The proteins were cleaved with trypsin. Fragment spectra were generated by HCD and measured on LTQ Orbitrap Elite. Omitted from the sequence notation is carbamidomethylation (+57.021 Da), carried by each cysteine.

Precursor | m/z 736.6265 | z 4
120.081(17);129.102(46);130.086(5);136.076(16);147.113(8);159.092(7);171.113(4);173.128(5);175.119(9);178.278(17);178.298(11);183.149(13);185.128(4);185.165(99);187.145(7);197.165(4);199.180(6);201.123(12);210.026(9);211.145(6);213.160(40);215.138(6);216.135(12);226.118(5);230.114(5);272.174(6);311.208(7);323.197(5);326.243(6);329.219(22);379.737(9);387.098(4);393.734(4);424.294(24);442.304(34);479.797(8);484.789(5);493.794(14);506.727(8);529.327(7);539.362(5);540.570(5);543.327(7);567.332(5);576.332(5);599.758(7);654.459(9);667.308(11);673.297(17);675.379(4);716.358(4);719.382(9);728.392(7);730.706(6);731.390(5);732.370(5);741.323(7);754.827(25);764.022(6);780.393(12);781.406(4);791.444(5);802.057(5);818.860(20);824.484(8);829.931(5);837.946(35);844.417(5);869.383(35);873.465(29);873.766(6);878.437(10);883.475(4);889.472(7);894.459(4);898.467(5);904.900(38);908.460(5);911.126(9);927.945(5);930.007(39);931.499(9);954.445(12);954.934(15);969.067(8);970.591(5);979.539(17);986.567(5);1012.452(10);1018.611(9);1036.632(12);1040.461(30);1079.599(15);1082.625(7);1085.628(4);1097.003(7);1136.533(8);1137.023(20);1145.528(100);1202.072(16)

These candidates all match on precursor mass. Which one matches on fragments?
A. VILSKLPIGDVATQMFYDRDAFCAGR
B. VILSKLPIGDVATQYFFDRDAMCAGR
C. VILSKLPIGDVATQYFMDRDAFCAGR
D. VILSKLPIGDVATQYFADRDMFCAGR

Answer: D

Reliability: 99%
Peak labels: 175.119: y1 | 741.323: y6 | 1012.452: y8 | 506.727: y8++ | 599.758: y10++ | 673.297: y11++ | 754.827: y12++ | 818.860: y13++ | 869.383: y14++ | 904.900: y15++ | 954.445: y16++ | 1040.461: y18++ | 1097.003: y19++ | 1145.528: y20++ | 764.022: y20+++ | 1202.072: y21++ | 844.417: y22+++ | 911.126: y24+++ | 213.160: b2 | 326.243: b3 | 654.459: b6 | 1136.533: y20-H2O++ | 1137.023: y20-NH3++ | 424.294: b8-NH3++ | 791.444: b15-NH3++ | 185.165: a2 | 732.370: prec-NH3++++ | 171.113: int IG | 173.128: int LS-CO | 183.149: int LP-CO | 201.123: int LS | 211.145: int LP | 216.135: int SK | 230.114: int TQ | 311.208: int LSK-H2O | 329.219: int LSK | 442.304: int ILSK | 120.081: F immonium | 136.076: Y immonium